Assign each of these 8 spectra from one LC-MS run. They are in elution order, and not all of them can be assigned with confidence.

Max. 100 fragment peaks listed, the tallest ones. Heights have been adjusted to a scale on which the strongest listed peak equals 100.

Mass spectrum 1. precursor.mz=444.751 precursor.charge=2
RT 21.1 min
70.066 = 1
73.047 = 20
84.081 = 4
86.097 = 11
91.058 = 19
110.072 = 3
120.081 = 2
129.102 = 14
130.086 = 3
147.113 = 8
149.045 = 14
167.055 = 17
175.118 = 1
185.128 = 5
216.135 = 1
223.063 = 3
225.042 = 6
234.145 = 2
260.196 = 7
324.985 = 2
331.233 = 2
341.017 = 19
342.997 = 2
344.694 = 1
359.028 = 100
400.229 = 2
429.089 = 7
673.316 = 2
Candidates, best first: {"IAHSVFSK": "uncertain, 60%"}
Ions assigned: y1-H2O (129.102), immonium L/I (86.097), y1 (147.113), b2 (185.128), immonium K-NH3 (84.081), y1-NH3 (130.086), immonium H (110.072), y2 (234.145), immonium F (120.081), y2-H2O (216.135)

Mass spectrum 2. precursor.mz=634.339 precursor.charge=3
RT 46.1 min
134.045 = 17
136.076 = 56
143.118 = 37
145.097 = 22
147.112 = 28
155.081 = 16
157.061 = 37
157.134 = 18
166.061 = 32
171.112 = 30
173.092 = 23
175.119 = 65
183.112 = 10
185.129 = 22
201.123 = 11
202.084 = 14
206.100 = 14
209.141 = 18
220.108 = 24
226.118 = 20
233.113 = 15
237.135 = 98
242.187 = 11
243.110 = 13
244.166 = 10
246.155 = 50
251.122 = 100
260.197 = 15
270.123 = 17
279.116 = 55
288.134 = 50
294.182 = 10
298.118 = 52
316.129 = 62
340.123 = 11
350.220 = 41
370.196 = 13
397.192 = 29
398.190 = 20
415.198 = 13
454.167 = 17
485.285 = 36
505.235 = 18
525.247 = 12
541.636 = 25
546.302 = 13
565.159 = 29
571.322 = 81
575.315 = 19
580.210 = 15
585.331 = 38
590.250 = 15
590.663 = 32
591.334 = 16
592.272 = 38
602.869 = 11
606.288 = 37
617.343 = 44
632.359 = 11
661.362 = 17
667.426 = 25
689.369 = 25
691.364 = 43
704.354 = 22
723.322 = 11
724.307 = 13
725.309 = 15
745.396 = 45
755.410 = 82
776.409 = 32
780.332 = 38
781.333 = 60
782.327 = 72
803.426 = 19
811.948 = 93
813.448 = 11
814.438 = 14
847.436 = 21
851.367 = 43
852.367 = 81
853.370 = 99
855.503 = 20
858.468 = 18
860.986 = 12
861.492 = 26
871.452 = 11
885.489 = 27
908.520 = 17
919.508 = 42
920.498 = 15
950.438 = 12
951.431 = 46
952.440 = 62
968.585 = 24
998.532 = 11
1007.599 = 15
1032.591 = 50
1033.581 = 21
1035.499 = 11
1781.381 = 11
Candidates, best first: {"MFLKDLRGHVELSEAR": "secure, 99%"}
Ions assigned: a2 (251.122), y14++ (811.948), y13++ (755.410), y1 (175.119), b2 (279.116), y2 (246.155), y12++ (691.364), y15+++ (590.663), y15++ (885.489), y14+++ (541.636), y6 (704.354), y5 (575.315), y7 (803.426)

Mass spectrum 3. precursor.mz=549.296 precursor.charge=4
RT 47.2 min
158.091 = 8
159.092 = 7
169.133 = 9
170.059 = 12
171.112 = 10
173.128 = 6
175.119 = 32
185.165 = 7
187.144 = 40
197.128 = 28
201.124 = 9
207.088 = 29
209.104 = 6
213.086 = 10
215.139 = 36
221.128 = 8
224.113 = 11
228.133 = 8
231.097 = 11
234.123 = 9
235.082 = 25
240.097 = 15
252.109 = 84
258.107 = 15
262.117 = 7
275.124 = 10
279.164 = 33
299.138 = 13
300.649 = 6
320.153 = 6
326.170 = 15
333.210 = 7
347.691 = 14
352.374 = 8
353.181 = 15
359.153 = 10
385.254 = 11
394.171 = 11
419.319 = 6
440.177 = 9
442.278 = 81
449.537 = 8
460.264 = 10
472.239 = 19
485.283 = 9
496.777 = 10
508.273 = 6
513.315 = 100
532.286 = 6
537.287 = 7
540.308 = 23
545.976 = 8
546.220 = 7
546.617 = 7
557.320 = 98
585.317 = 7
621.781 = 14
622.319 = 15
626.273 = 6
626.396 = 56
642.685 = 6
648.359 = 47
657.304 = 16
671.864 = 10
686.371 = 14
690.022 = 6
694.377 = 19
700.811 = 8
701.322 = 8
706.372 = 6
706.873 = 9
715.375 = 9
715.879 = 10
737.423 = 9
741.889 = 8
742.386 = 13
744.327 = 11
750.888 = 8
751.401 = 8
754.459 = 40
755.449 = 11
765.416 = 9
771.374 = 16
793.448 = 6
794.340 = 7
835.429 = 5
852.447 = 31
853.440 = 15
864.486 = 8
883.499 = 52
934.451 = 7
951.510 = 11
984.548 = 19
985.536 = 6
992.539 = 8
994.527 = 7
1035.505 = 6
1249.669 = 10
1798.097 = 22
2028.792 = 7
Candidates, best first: {"HNPSERLPLAQVSAHPWVR": "secure, 99%"}
Ions assigned: y4 (557.320), b2 (252.109), y17+++ (648.359), y4++ (279.164), y1 (175.119), y7 (852.447), b2-NH3 (235.082), y5 (694.377), b11++ (622.319), y5++ (347.691), y18+++ (686.371), b14-NH3++ (742.386), y8 (951.510), a2 (224.113), b13++ isotope (715.879), b12++ (671.864), y3 (460.264), y6 (765.416), b13++ (715.375), y13++ (737.423), b13-NH3++ (706.873), b14-H2O++ (741.889), b14++ (750.888), y1-NH3 (158.091), b15+++ (546.617), immonium W (159.092), b13-H2O++ (706.372), y7-NH3 (835.429)
Likely interfering peptide: LTEQLAGPLR [z=2] - b2 (215.139), y3 (385.254), y4 (442.278), b4 (472.239), y5 (513.315), y6 (626.396), y7 (754.459), y8 (883.499), y9 (984.548)

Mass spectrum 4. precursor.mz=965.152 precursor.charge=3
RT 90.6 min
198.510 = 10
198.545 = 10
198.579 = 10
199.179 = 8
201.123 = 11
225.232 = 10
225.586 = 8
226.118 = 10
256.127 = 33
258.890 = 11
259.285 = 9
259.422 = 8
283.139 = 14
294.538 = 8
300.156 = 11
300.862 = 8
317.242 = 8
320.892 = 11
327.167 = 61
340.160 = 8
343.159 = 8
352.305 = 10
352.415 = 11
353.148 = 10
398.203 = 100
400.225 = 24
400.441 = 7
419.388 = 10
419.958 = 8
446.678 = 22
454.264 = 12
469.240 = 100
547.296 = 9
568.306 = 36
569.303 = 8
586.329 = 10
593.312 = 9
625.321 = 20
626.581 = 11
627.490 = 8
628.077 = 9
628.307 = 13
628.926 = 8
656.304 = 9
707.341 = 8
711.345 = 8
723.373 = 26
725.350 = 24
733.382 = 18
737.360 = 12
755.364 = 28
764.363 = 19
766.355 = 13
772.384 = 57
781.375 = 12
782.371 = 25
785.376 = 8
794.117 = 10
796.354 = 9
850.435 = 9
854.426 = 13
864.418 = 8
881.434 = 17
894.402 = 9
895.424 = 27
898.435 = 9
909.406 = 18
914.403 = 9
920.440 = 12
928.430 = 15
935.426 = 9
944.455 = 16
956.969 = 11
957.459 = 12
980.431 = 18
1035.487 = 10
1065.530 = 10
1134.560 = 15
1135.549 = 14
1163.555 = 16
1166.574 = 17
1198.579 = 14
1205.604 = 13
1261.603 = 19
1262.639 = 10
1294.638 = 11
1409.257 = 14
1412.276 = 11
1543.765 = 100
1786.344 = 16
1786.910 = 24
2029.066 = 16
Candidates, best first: no confident match

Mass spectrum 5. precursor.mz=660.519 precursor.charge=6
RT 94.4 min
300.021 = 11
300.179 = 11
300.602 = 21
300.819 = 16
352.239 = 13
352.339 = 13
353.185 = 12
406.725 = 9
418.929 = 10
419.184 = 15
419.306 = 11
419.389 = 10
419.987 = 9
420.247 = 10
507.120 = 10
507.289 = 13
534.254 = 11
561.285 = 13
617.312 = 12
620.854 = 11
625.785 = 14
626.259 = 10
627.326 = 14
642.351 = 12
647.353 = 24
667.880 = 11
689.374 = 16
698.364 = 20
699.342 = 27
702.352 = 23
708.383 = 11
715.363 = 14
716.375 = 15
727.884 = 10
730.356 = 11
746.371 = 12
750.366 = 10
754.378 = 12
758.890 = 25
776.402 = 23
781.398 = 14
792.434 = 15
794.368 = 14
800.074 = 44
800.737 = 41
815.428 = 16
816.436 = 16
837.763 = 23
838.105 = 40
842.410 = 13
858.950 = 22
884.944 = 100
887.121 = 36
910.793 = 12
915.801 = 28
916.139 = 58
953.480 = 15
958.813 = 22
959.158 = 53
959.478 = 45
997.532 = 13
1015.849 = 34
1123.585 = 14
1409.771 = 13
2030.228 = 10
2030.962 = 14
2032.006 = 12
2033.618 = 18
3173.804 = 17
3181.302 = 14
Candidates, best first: not identified

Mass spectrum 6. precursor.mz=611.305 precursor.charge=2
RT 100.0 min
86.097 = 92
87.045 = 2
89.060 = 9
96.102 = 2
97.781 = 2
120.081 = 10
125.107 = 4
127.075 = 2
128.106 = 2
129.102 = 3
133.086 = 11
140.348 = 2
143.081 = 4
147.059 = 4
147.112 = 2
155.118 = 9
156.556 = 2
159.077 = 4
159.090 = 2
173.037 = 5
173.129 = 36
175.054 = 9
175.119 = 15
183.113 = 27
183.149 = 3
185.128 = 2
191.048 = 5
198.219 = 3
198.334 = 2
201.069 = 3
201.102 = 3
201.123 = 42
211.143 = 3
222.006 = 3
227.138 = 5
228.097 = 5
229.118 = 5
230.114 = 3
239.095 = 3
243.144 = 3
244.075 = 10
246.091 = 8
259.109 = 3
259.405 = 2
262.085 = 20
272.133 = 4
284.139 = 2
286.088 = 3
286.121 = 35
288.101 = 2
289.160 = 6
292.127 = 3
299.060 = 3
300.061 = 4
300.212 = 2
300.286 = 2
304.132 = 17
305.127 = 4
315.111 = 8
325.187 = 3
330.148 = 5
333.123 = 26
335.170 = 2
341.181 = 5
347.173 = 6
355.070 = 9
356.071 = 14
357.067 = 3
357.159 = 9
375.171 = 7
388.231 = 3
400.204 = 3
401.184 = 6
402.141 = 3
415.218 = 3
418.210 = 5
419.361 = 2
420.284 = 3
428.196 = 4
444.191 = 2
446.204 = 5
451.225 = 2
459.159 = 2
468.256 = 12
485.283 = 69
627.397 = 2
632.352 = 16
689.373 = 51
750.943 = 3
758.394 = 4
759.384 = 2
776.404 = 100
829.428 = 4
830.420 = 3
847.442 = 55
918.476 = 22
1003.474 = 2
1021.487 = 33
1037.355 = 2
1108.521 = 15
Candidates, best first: unknown

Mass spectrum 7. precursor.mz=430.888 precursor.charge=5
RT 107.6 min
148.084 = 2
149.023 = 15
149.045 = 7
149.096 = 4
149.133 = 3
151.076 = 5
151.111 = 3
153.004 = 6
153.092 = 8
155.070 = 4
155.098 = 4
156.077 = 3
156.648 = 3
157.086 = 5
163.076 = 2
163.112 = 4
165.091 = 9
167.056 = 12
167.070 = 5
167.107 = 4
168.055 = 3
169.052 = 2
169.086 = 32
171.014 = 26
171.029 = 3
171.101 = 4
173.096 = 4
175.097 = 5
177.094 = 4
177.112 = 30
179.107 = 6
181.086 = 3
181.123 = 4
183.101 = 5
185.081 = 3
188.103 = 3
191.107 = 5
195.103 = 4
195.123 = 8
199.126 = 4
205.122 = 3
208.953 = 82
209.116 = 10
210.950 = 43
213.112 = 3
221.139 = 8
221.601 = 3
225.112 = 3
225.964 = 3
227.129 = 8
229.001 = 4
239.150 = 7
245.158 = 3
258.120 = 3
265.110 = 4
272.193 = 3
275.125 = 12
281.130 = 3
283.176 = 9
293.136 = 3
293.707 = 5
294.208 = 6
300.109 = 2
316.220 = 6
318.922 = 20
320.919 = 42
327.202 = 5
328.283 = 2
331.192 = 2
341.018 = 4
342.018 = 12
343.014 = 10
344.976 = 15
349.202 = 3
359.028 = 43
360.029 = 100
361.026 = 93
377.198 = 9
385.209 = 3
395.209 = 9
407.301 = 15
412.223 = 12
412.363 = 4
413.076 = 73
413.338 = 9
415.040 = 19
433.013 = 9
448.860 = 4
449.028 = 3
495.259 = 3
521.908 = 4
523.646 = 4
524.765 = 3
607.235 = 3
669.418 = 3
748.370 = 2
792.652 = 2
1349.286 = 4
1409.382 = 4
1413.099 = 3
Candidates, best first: unidentified

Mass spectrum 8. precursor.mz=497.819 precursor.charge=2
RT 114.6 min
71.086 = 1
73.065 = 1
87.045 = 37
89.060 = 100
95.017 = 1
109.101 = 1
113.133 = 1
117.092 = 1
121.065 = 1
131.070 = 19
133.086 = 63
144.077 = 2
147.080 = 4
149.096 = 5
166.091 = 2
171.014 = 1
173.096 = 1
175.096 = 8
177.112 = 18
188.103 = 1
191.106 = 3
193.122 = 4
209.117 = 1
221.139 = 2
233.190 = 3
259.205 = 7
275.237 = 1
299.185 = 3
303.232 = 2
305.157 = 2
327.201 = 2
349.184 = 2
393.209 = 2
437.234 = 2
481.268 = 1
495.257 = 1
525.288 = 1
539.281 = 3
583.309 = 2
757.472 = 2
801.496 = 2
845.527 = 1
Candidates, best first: no confident match

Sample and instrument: organism=Homo sapiens. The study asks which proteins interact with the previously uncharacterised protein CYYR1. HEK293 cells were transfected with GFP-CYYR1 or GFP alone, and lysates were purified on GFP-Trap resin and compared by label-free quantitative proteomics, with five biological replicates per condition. Recorded for this sample: strain: HEK293; material: cell lysate; extract: GFP-Trap affinity pull-down. Peptides were produced with trypsin as the protease. Instrument = Q Exactive HF-X; fragmentation = HCD.